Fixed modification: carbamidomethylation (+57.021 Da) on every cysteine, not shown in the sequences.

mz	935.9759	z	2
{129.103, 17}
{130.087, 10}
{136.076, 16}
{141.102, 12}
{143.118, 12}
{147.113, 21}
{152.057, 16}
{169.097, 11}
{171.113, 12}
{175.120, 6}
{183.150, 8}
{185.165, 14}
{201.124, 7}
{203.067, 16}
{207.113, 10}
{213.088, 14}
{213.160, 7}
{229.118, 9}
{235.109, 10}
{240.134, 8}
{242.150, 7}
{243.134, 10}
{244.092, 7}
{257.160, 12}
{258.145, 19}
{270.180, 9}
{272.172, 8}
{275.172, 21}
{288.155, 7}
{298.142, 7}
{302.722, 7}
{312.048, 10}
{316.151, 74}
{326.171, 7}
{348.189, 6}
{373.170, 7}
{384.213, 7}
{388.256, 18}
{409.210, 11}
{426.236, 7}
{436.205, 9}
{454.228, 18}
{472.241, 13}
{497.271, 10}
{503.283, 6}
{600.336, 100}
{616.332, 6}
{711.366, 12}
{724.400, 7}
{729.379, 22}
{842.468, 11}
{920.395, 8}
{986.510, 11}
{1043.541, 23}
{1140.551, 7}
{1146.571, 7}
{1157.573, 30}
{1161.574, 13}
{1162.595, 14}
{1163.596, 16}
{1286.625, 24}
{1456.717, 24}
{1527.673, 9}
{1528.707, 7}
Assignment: SDLVGLENGGSIEPDIQK
Chance of being right: 0.99
Not ruled out: nothing close
PTMs: none; Chemical formula: C79H131N21O31; Backbone bonds with an ion: 15 of 17; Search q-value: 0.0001; Organism: Caenorhabditis elegans; Measured neutral mass: 1869.937 Da; Order not shown by the fragments: S1-D2, G10-S11
Matched peaks: 147.113 [y1], 275.172 [y2], 388.256 [y3], 503.283 [y4], 600.336 [y5], 729.379 [y6], 842.468 [y7], 986.510 [y9], 1043.541 [y10], 1157.573 [y11], 1286.625 [y12], 1456.717 [y14], 203.067 [b2], 316.151 [b3], 472.241 [b5], 129.103 [y1-H2O], 130.087 [y1-NH3], 257.160 [y2-H2O], 258.145 [y2-NH3], 711.366 [y6-H2O], 1140.551 [y11-NH3], 298.142 [b3-H2O], 454.228 [b5-H2O], 288.155 [a3], 143.118 [int. GL-CO], 171.113 [int. GL], 185.165 [int. LV-CO], 201.124 [int. SI], 213.088 [int. PD], 213.160 [int. LV], 229.118 [int. DL], 242.150 [int. IQ], 243.134 [int. LE], 244.092 [int. EN], 270.180 [int. LVG], 326.171 [int. PDI]

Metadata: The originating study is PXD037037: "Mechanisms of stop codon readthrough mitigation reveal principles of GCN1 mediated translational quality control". Species in the dataset: Caenorhabditis elegans and Homo sapiens. Protein digestion was performed with trypsin. Note that the data were acquired on Q Exactive HF with HCD fragmentation.